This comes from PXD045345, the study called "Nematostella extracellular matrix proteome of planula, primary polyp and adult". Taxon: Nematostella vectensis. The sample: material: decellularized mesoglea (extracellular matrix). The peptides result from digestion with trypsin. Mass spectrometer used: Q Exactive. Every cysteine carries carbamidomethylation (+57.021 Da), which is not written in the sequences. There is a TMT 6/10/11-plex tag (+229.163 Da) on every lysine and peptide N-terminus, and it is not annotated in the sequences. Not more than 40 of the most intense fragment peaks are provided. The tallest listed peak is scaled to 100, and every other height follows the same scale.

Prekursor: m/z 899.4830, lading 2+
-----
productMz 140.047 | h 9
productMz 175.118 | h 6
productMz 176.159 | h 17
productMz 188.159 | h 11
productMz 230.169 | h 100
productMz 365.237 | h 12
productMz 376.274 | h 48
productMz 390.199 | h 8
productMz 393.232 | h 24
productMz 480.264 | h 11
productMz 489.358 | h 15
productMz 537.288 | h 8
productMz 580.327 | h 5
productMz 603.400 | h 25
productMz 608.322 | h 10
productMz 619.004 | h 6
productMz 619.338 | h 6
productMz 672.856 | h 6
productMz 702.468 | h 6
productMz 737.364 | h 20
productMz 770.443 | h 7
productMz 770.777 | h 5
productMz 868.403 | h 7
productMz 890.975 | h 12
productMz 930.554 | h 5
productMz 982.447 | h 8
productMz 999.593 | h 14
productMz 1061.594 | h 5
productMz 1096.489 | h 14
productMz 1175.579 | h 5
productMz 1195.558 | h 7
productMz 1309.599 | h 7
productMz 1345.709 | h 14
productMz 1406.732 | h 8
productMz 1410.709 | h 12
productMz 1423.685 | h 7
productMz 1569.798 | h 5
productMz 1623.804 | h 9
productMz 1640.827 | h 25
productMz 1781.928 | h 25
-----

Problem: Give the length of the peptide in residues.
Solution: 12 residues.

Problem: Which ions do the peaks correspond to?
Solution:
mz,ion
376.274,y1 +K
489.358,y2 +I
603.400,y3 +N
702.468,y4 +V
930.554,y6 +NN
1061.594,y7 +M
393.232,b1 +Y
480.264,b2 +S
537.288,b3 +G
608.322,b4 +A
737.364,b5 +E
868.403,b6 +M
982.447,b7 +N
1096.489,b8 +N
1195.558,b9 +V
1309.599,b10 +N
365.237,a1
580.327,a4
230.169,cleaved tag

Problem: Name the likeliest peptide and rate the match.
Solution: YSGAEMNNVNIK (near certain, 99%)